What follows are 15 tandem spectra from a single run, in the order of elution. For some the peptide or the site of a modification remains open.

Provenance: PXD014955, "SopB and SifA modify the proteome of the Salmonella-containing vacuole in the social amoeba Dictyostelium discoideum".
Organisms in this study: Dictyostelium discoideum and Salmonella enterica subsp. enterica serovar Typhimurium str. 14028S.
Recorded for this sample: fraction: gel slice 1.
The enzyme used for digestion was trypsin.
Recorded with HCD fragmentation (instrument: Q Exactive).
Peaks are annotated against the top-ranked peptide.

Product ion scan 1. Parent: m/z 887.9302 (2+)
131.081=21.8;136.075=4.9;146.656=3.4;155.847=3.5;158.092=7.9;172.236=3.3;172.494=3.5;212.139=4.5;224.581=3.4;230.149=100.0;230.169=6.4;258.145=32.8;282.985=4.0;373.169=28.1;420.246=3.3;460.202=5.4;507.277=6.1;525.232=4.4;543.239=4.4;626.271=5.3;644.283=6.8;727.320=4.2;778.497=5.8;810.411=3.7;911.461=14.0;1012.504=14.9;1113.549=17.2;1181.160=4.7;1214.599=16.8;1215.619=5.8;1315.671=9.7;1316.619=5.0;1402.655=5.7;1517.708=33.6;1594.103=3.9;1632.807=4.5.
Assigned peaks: {"a1": 131.081, "a2": 230.149, "b2": 258.145, "b3": 373.169, "y4": 420.246, "b4": 460.202, "y5": 507.277, "b5-H2O": 543.239, "b6-H2O": 644.283, "y8": 810.411, "y9": 911.461, "y10": 1012.504, "y11": 1113.549, "y12": 1214.599, "y13": 1315.671, "y14": 1402.655, "y15": 1517.708}
Proposed peptides:
- [Carbamidomethyl]-TVDSTTTTTTTTSTATK, low

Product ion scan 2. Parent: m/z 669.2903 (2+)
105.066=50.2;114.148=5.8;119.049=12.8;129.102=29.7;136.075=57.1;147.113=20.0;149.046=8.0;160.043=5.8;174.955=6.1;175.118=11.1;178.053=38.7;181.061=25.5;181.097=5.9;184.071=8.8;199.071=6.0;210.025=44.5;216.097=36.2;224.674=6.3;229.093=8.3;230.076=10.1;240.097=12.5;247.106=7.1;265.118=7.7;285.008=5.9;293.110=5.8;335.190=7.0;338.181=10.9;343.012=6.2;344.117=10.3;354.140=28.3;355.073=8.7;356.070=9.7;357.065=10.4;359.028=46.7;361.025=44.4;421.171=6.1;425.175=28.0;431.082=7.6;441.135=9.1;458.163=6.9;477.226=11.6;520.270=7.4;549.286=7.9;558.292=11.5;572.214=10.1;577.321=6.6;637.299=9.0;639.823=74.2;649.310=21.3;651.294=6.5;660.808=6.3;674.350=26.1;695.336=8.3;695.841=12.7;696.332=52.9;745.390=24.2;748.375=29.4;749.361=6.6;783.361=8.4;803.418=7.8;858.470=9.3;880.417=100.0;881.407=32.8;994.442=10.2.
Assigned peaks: {"immonium Y": 136.075, "y1": 175.118, "b2": 230.076, "b3": 344.117, "b4-NH3": 441.135, "b4": 458.163, "y6": 696.332, "y7": 783.361, "y8": 880.417, "y9": 994.442}
Proposed peptides:
- NN[Deamidated]NNPSPYSSSR, medium
- N[Deamidated]NNNPSPYSSSR, very low
These differ only in where the modification sits.

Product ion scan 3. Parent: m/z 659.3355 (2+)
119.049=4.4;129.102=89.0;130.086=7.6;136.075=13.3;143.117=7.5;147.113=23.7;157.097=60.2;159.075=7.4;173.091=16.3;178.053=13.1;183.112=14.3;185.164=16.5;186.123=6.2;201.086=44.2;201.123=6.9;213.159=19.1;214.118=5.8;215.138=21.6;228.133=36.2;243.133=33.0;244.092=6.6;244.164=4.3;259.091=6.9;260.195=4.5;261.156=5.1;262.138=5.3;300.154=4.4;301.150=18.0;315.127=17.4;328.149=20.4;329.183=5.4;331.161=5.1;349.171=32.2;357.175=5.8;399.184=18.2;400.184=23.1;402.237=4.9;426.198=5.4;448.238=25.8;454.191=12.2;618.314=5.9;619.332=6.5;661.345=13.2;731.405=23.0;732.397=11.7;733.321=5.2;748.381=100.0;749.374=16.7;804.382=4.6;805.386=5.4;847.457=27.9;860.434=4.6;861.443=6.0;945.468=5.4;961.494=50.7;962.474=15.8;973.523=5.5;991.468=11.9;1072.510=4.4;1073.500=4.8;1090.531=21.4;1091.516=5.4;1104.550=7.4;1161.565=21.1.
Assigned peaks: {"a2": 129.102, "y1-NH3": 130.086, "y1": 147.113, "b2": 157.097, "int(AE-CO)": 173.091, "int(NV-CO)": 186.123, "int(AE)": 201.086, "int(NV)": 214.118, "b3": 228.133, "int(EN)": 244.092, "y2": 262.138, "int(VAE)": 300.154, "int(NVS)": 301.150, "int(AEN)": 315.127, "a4": 329.183, "y3-H2O": 331.161, "y3": 349.171, "b4": 357.175, "y4": 448.238, "b5-NH3": 454.191, "y6": 661.345, "y7": 748.381, "y8": 847.457, "y9": 961.494, "y10-H2O": 1072.510, "y10-NH3": 1073.500, "y10": 1090.531, "y11": 1161.565}
Proposed peptides:
- GVAENVSNVVSS[Formyl]K, fairly high
- GVAENVSNVVS[Formyl]SK, very low
These differ only in where the modification sits.

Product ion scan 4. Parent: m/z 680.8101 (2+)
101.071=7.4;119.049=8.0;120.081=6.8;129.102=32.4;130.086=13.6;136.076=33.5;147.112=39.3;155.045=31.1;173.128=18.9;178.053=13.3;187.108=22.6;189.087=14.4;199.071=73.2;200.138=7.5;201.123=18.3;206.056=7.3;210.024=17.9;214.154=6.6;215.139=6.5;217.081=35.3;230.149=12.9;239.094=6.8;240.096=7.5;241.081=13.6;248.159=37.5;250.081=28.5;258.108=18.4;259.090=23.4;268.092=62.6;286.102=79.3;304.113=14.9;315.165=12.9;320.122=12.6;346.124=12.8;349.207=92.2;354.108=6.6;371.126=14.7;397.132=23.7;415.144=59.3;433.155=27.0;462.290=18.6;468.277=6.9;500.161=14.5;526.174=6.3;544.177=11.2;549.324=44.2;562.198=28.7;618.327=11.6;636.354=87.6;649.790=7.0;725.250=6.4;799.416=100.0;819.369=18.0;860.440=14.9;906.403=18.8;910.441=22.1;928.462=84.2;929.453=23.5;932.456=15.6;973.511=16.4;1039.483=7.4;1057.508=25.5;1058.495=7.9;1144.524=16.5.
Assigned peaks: {"y1-H2O": 129.102, "y1-NH3": 130.086, "immonium Y": 136.076, "y1": 147.112, "int(SI-CO)": 173.128, "a2": 189.087, "b2-H2O": 199.071, "int(SI)": 201.123, "int(IT)": 215.139, "b2": 217.081, "y2-H2O": 230.149, "int(EE-H2O)": 241.081, "y2": 248.159, "int(EE)": 259.090, "b3-H2O": 286.102, "b3": 304.113, "int(SEE)": 346.124, "y3": 349.207, "b4-H2O": 415.144, "b4": 433.155, "y4": 462.290, "y5": 549.324, "b5": 562.198, "y6": 636.354, "y7": 799.416, "y8-H2O": 910.441, "y8": 928.462, "y9-H2O": 1039.483, "y9": 1057.508, "y10": 1144.524}
Proposed peptides:
- [Formyl]-TSSEEYSSITTK, fairly high

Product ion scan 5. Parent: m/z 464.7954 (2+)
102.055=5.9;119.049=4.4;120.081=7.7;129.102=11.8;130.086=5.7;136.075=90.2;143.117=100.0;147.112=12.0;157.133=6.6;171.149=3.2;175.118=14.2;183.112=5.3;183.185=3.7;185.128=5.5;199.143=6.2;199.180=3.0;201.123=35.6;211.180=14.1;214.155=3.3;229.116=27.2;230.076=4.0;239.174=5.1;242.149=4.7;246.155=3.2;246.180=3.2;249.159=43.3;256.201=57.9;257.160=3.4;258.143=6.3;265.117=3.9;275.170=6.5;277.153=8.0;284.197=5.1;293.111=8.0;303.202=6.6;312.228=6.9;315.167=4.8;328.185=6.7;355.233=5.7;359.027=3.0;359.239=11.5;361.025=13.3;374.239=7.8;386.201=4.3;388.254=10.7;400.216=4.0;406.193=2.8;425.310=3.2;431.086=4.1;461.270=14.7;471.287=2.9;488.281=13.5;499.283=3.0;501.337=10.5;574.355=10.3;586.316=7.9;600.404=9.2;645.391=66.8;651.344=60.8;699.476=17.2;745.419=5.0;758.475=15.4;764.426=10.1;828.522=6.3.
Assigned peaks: {"immonium E": 102.055, "y1-H2O": 129.102, "y1-NH3": 130.086, "y1": 147.112, "a2": 201.123, "b2": 229.116, "y2-H2O": 257.160, "y2-NH3": 258.143, "y2": 275.170, "b3": 328.185, "y3": 388.254, "y4": 501.337, "y5": 600.404, "y6": 699.476, "y7": 828.522}
Proposed peptides:
- VEVVILQK selected as M+1, fairly high

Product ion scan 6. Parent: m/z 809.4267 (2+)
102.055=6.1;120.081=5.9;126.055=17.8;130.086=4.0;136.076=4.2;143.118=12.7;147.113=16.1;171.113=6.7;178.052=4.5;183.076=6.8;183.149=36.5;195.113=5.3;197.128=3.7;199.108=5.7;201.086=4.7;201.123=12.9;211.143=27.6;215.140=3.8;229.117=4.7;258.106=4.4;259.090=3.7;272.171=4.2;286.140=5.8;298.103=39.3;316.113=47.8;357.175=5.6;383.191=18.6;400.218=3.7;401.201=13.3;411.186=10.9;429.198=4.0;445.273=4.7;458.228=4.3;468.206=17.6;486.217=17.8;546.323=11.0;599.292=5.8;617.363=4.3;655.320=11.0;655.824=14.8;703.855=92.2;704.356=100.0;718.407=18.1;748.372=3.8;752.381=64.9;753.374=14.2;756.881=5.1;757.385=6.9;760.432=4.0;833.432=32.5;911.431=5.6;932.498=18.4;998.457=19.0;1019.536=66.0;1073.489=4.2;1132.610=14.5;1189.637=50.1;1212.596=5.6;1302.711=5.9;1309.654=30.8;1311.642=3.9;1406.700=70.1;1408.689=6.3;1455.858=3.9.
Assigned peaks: {"a1": 102.055, "y1-NH3": 130.086, "y1": 147.113, "b2-H2O": 183.076, "b2": 201.086, "y2-NH3": 201.123, "int(DIG)": 286.140, "b3-H2O": 298.103, "b3": 316.113, "int(ADIG)": 357.175, "int(ATNI)": 400.218, "a4": 401.201, "b4-H2O": 411.186, "b4": 429.198, "y4": 445.273, "b5-H2O": 468.206, "b5": 486.217, "y5": 546.323, "b6": 599.292, "y6": 617.363, "y7": 718.407, "y8": 833.432, "y9": 932.498, "y10": 1019.536, "y11": 1132.610, "y12": 1189.637, "y13": 1302.711}
Proposed peptides:
- EADIGISVDTATNIAK, fairly high

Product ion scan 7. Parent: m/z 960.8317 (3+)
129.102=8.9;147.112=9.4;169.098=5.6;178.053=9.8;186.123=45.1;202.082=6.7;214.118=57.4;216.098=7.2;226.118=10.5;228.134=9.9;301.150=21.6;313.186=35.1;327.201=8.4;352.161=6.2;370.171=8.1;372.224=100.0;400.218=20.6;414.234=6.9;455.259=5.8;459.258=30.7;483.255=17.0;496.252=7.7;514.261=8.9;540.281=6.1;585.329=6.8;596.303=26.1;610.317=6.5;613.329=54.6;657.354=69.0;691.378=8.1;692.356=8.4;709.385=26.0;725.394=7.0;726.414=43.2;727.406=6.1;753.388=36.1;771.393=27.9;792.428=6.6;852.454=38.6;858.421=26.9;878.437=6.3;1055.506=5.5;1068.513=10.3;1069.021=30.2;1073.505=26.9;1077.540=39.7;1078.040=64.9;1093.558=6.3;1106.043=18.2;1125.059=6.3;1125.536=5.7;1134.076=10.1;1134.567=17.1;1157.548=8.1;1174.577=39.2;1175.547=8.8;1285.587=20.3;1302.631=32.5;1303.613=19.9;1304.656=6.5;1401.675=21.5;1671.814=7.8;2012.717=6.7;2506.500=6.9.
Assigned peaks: {"y1-H2O": 129.102, "y1": 147.112, "a2": 186.123, "int(SN)": 202.082, "b2": 214.118, "int(SQ)": 216.098, "int(PQ)": 226.118, "int(VQ)": 228.134, "int(VSN)": 301.150, "b3": 313.186, "int(NVL)": 327.201, "int(PGSQ)": 370.171, "y3": 372.224, "b4": 400.218, "int(SNVL)": 414.234, "y4": 459.258, "int(PGSQL)": 483.255, "b5-H2O": 496.252, "b5": 514.261, "a6": 585.329, "b6-NH3": 596.303, "b6": 613.329, "y6": 657.354, "y13-H2O++": 692.356, "b7-NH3": 709.385, "b7": 726.414, "y7-H2O": 753.388, "y7": 771.393, "y8": 858.421, "y10-H2O": 1055.506, "y22-NH3++": 1069.021, "y10": 1073.505, "y22++": 1077.540, "y22++ M+1": 1078.040, "y23-H2O++": 1125.059, "y23++": 1134.076, "y11-NH3": 1157.548, "y11": 1174.577, "y12-NH3": 1285.587, "y12": 1302.631, "y13": 1401.675, "y17": 1671.814}
Proposed peptides:
- NVVSNVLPGSQLGGGVVQTNTSNPTSPQK selected as M+1, fairly high

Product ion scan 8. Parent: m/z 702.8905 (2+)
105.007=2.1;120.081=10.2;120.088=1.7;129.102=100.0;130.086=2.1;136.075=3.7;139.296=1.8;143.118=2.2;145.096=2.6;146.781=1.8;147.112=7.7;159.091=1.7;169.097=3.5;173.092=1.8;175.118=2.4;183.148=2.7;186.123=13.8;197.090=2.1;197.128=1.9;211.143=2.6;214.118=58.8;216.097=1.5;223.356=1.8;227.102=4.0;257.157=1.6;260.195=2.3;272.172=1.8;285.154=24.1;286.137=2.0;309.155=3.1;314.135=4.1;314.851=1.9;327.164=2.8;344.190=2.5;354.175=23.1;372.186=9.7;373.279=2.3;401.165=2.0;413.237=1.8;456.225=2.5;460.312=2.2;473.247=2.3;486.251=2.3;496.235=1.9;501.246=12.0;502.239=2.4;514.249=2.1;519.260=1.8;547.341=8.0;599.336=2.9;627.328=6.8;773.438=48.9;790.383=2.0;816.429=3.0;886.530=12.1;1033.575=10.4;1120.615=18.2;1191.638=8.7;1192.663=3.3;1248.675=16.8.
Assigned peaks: {"immonium F": 120.081, "a1": 129.102, "y1-NH3": 130.086, "y1": 147.112, "int(LP-CO)": 183.148, "a2": 186.123, "int(LP)": 211.143, "b2": 214.118, "int(GAS)": 216.097, "int(PE)": 227.102, "a3": 257.157, "y2": 260.195, "b3": 285.154, "int(PES)": 314.135, "a4": 344.190, "b4-H2O": 354.175, "b4": 372.186, "y3": 373.279, "int(PESS)": 401.165, "y4": 460.312, "b5-H2O": 501.246, "int(PESSL)": 514.249, "b5": 519.260, "y5": 547.341, "int(PESSLL)": 627.328, "y7": 773.438, "y8": 886.530, "y9": 1033.575, "y10": 1120.615, "y12": 1248.675}
Proposed peptides:
- [Carbamidomethyl]-VGASFLPESSLLK, fairly high

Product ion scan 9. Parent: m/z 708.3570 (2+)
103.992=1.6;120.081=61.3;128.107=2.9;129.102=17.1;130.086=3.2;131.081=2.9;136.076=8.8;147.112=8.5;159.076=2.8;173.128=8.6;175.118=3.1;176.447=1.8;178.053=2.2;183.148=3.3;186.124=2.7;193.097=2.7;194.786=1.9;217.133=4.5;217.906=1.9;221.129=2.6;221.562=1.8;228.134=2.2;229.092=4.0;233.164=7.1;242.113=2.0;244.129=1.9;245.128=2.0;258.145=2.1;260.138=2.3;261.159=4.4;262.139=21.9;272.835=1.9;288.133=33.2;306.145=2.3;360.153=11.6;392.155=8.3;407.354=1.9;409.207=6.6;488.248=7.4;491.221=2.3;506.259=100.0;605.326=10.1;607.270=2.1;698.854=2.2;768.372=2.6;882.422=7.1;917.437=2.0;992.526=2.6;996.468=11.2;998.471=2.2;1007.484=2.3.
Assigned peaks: {"immonium F": 120.081, "y1-H2O": 129.102, "y1-NH3": 130.086, "a2": 131.081, "immonium Y": 136.076, "y1": 147.112, "b2": 159.076, "int(PF-CO)": 217.133, "int(LN)": 228.134, "int(NN)": 229.092, "int(FL-CO)": 233.164, "y2-H2O": 244.129, "int(PF)": 245.128, "int(FL)": 261.159, "y2": 262.139, "b3-H2O": 288.133, "b3": 306.145, "int(PFD)": 360.153, "int(NNY)": 392.155, "y3": 409.207, "y4-H2O": 488.248, "int(NNYV)": 491.221, "y4": 506.259, "y5": 605.326, "precursor-H2O++": 698.854, "y7": 882.422, "y8": 996.468}
Proposed peptides:
- GTFLNNYVPFDK selected as M+1, high

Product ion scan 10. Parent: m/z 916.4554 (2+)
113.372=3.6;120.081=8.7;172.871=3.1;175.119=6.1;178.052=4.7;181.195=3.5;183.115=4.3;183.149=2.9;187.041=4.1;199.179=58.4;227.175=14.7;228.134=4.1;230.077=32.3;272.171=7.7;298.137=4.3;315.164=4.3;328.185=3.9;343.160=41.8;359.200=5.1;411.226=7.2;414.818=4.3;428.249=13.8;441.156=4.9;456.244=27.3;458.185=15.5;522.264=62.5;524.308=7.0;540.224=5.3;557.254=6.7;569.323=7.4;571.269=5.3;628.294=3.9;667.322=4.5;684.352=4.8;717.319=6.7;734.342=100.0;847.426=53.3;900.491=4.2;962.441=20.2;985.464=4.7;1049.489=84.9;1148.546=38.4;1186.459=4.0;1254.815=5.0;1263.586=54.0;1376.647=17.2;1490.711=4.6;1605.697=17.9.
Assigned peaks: {"y1": 175.119, "a2": 199.179, "b2": 227.175, "int(NL)": 228.134, "int(N[Deamidated]N)": 230.077, "y2": 272.171, "int(LDV)": 328.185, "int(IN[Deamidated]N)": 343.160, "y3": 359.200, "a4": 428.249, "b4": 456.244, "int(N[Deamidated]NLD)": 458.185, "y4": 522.264, "b5": 569.323, "b6-NH3": 667.322, "b6": 684.352, "y6-NH3": 717.319, "y6": 734.342, "y7": 847.426, "y8": 962.441, "b9": 985.464, "y9": 1049.489, "y10": 1148.546, "y11": 1263.586, "y12": 1376.647, "y13": 1490.711}
Proposed peptides:
- IIN[Deamidated]NLDVSDIPDYSPR, fairly high
- IINN[Deamidated]LDVSDIPDYSPR, very low
These differ only in where the modification sits.

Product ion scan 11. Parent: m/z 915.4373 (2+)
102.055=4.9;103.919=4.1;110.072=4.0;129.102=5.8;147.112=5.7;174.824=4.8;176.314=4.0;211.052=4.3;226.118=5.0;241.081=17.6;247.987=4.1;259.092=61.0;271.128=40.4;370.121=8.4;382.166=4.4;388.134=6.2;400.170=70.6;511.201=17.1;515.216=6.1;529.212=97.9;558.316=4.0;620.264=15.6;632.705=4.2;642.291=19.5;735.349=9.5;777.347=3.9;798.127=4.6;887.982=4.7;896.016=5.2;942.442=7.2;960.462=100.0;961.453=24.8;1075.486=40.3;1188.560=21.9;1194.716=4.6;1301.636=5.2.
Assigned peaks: {"immonium E": 102.055, "y1-H2O": 129.102, "y1": 147.112, "int(PQ)": 226.118, "int(EE-H2O)": 241.081, "int(EE)": 259.092, "b2": 271.128, "int(EEE-H2O)": 370.121, "int(EEE)": 388.134, "b3": 400.170, "b4-H2O": 511.201, "b4": 529.212, "b5": 642.291, "y7": 735.349, "y9-H2O": 942.442, "y9": 960.462, "y10": 1075.486, "y11": 1188.560}
Proposed peptides:
- [Formyl]-IEEEIIDPQTGEETAK, fairly high

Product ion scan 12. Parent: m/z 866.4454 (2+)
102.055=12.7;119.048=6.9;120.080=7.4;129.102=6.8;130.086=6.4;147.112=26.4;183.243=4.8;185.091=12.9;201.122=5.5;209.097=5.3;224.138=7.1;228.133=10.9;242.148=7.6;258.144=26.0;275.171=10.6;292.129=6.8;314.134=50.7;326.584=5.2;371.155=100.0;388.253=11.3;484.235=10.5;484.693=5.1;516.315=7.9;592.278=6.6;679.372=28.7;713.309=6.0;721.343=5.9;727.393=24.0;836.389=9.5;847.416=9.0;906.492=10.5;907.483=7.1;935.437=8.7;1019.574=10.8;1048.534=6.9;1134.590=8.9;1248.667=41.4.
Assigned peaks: {"immonium E": 102.055, "y1-H2O": 129.102, "y1-NH3": 130.086, "y1": 147.112, "b2": 185.091, "int(IN)": 228.133, "int(QI)": 242.148, "y2-NH3": 258.144, "y2": 275.171, "int(YQ)": 292.129, "b3": 314.134, "b4": 371.155, "y3": 388.253, "b5": 484.235, "y4": 516.315, "y5": 679.372, "b7": 713.309, "y7": 906.492, "y8": 1019.574, "y10": 1248.667}
Proposed peptides:
- [Formyl]-GVEGINDLNIYQIQK, fairly high

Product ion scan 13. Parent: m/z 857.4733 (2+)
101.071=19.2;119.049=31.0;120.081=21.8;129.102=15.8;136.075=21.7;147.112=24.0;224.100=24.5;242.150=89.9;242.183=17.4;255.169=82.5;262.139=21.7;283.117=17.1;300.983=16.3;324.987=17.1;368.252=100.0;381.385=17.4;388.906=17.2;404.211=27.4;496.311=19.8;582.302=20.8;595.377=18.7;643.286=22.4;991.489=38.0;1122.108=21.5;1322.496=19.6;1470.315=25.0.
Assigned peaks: {"immonium Q": 101.071, "y1-H2O": 129.102, "y1": 147.112, "int(LQ)": 242.150, "b2": 255.169, "y2": 262.139, "b3": 368.252, "y4": 404.211, "b4": 496.311, "b5": 595.377}
Proposed peptides:
- [Formyl]-LLLQVQSASTQIAADK, fairly high

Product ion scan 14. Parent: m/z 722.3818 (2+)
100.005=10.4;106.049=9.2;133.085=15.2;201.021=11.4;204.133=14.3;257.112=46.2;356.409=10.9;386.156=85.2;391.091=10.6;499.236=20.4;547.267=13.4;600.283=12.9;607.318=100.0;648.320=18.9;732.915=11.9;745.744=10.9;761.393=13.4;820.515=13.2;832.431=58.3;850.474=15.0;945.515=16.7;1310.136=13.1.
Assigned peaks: {"b2": 257.112, "b3": 386.156, "b4": 499.236, "y5": 547.267, "y6": 648.320, "y7": 761.393, "y8": 832.431, "y9": 945.515}
Proposed peptides:
- [Formyl]-DLELIALTGVEDK, fairly high

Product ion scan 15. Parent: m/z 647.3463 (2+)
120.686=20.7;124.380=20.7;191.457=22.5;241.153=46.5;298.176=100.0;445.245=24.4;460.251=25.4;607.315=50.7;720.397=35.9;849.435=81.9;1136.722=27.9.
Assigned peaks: {"b2": 241.153, "b3": 298.176, "b4": 445.245, "y4": 460.251, "y5": 607.315, "y6": 720.397, "y7": 849.435}
Proposed peptides:
- [Formyl]-IVGFEIFPTSR, fairly high